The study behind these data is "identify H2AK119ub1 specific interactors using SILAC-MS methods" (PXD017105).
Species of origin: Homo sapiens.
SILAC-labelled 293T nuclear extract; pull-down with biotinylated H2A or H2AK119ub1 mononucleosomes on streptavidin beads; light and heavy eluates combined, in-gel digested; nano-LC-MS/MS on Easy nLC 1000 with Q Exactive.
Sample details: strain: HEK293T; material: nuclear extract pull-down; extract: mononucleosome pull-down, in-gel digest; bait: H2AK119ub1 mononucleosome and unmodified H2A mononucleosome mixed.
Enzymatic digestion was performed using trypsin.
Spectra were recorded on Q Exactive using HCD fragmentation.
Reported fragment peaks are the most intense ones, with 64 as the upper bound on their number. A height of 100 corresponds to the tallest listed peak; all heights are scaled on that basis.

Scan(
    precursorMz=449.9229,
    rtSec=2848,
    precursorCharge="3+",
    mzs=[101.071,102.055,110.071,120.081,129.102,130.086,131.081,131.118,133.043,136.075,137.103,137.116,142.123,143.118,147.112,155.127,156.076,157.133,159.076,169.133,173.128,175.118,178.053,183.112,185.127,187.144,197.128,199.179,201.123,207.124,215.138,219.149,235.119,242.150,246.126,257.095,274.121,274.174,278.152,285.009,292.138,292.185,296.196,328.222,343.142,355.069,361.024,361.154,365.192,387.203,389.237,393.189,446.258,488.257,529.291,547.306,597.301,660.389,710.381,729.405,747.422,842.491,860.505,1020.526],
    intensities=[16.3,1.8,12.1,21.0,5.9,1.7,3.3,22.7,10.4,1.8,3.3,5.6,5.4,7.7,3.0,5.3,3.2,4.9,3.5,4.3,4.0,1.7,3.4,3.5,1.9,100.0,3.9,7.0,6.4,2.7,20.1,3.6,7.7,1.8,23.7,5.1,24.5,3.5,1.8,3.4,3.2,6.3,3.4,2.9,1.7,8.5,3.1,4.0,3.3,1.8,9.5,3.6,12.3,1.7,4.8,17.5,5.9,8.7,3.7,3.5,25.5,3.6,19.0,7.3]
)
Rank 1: TLLC[Carbamidomethyl]LSLTGPHK[Label:13C(6)15N(2)] (prob. 0.99)
Mods: carbamidomethylation on C4 and a heavy SILAC label on K12
Molecular formula: C53[13C]6H102N14[15N]2O17S
Monoisotopic mass: 1346.7472 Da
Precursor error: -0.2 ppm
Intensity explained: 70%
Bonds covered: 10 of 11
Protein: Protein RRP5 homolog (PDCD11, Q14690)
Protein positions: 1215-1226
Stretches of unproven order: T1-L2
Interpreted peaks: immonium H (110.071) | internal-TG-CO (131.081) | immonium C(cam) (133.043) | y1-H2O (137.116) | y1 (155.127) | internal-TG (159.076) | internal-LS-CO (173.128) | internal-LS-H2O (183.112) | a2 (187.144) | b2-H2O (197.128) | internal-LS (201.123) | internal-PH-CO (207.124) | b2 (215.138) | internal-PH (235.119) | internal-LC[Carbamidomethyl]-CO (246.126) | internal-LC[Carbamidomethyl] (274.121) | y2-H2O (274.174) | internal-GPH (292.138) | y2 (292.185) | b3 (328.222) | internal-C[Carbamidomethyl]LS-H2O (343.142) | internal-C[Carbamidomethyl]LS (361.154) | internal-LLC[Carbamidomethyl] (387.203) | y3 (389.237) | internal-TGPH (393.189) | y4 (446.258) | b4 (488.257) | y5-H2O (529.291) | y5 (547.306) | y6 (660.389) | y7-H2O (729.405) | y7 (747.422) | y8-H2O (842.491) | y8 (860.505) | y9 (1020.526)